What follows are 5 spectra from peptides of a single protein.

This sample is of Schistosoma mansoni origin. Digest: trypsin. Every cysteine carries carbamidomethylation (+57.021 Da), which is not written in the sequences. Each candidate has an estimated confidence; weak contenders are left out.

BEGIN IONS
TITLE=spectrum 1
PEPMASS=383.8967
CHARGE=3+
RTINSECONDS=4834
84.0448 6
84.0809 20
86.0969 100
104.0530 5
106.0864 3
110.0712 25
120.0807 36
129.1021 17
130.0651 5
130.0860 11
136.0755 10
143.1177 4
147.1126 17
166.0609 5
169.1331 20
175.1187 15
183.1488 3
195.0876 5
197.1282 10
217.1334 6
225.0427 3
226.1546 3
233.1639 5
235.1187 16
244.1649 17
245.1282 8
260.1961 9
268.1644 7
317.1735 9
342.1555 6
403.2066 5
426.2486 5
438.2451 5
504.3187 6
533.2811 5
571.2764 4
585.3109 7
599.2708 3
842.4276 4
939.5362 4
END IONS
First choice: IPHQGLPFLK
Probability correct: 99%
Competing matches: none found
Matched peaks: 84.0448 = Imm-Q-NH3 | 84.0809 = Imm-K-NH3 | 86.0969 = Imm-L/I | 110.0712 = Imm-H | 120.0807 = Imm-F | 129.1021 = y1-H2O | 130.0860 = y1-NH3 | 147.1126 = y1 | 183.1488 = a2 | 217.1334 = internal PF-CO | 235.1187 = internal PH | 245.1282 = internal PF | 260.1961 = y2 | 268.1644 = y7 3+ | 504.3187 = y4 | 533.2811 = b5 | 939.5362 = y8

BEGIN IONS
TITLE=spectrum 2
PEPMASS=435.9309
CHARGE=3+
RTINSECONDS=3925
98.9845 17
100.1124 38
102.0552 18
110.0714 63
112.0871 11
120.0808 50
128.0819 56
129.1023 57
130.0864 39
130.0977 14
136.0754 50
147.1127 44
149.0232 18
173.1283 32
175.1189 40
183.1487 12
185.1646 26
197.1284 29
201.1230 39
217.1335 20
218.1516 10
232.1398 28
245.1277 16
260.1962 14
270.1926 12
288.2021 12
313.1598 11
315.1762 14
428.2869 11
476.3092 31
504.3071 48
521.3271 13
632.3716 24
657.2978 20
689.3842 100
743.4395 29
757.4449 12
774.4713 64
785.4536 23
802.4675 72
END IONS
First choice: RIPHQGLPFLK
Probability correct: 99%
Competing matches: none found
Matched peaks: 110.0714 = Imm-H | 112.0871 = Imm-R-NH3 | 120.0808 = Imm-F | 129.1023 = y1-H2O | 130.0864 = y1-NH3 | 147.1127 = y1 | 175.1189 = b3-H2O 2+ | 217.1335 = internal PF-CO | 245.1277 = internal PF | 260.1962 = y2 | 270.1926 = b2 | 476.3092 = a4 | 504.3071 = b4 | 689.3842 = b6 | 774.4713 = a7 | 802.4675 = b7

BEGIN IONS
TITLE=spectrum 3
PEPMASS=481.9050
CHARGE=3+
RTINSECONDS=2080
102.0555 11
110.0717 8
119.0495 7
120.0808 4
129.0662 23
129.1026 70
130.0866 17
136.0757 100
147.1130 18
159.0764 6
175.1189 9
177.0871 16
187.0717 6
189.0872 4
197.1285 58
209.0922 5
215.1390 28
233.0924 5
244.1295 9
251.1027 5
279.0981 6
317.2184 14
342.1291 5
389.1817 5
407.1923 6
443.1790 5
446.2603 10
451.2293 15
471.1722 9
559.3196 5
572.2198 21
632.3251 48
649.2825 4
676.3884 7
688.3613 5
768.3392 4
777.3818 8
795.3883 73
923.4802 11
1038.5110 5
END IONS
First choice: EIYDKYGEEGLK
Probability correct: 99%
Competing matches: none found
Matched peaks: 102.0555 = a1 | 129.1026 = y1-H2O | 130.0866 = y1-NH3 | 136.0757 = Imm-Y | 147.1130 = y1 | 159.0764 = internal GE-CO | 187.0717 = internal GE | 215.1390 = a2 | 244.1295 = internal DK | 251.1027 = internal YD-CO | 279.0981 = internal YD | 317.2184 = y3 | 407.1923 = internal YDK | 446.2603 = y4 | 632.3251 = y6 | 777.3818 = y7-H2O | 795.3883 = y7 | 923.4802 = y8 | 1038.5110 = y9

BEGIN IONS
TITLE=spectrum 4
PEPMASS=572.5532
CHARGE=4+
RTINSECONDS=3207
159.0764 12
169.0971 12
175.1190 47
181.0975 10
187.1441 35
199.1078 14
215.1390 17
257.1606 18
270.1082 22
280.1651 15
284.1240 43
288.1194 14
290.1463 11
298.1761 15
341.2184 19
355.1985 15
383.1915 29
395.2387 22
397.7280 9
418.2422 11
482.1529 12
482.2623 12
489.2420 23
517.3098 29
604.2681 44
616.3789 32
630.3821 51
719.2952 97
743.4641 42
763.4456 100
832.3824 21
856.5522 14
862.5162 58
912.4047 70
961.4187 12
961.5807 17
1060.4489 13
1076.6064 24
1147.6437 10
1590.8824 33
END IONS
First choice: EGDESIKGNIPADVVFVVKDR
Probability correct: 99%
Competing matches: none found
Matched peaks: 159.0764 = a2 | 175.1190 = y1 | 284.1240 = internal PAD | 290.1463 = y2 | 383.1915 = internal PADV | 418.2422 = y3 | 482.2623 = internal PADVV | 517.3098 = y4 | 616.3789 = y5 | 763.4456 = y6 | 862.5162 = y7 | 912.4047 = b9-H2O | 961.5807 = y8 | 1076.6064 = y9 | 1147.6437 = y10
Another precursor seems to contribute: ITPTVIEEIDDENAR (3+, m/z 572.29): 215.1390 = b2 | 489.2420 = y4 | 604.2681 = y5 | 719.2952 = y6 | 832.3824 = y7 | 961.4187 = y8

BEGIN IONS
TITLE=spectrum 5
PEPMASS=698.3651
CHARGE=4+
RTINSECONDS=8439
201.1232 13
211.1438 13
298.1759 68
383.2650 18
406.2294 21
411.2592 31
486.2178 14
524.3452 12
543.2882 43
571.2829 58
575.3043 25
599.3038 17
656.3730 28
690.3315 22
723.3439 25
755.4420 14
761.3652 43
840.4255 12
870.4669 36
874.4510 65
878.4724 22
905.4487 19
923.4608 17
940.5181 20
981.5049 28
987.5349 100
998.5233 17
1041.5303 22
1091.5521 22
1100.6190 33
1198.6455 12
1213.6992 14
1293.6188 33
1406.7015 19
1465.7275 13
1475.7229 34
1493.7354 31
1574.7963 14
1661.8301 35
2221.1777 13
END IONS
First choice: KAQQDPPIYHDLSVSLQDVLHGTTK
Probability correct: 99%
Competing matches: none found
Matched peaks: 201.1232 = internal LS | 211.1438 = internal PI | 406.2294 = y4 | 543.2882 = y5 | 571.2829 = b5 | 656.3730 = y6 | 723.3439 = internal PPIYHD | 755.4420 = y7 | 840.4255 = b15 2+ | 870.4669 = y8 | 878.4724 = b8 | 981.5049 = y9-NH3 | 998.5233 = y9 | 1041.5303 = b9 | 1198.6455 = y11 | 1293.6188 = b11 | 1406.7015 = b12 | 1475.7229 = b13-H2O | 1493.7354 = b13 | 1574.7963 = b14-H2O | 1661.8301 = b15-H2O

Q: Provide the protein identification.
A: DnaJ homolog subfamily B member 13 (G4VQD2).

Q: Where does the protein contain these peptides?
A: EIYDKYGEEGLK (62-73), KAQQDPPIYHDLSVSLQDVLHGTTK (151-175), EGDESIKGNIPADVVFVVKDR (217-237), RIPHQGLPFLK (291-301), IPHQGLPFLK (292-301).

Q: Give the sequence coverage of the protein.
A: 21% (69 of 335 residues).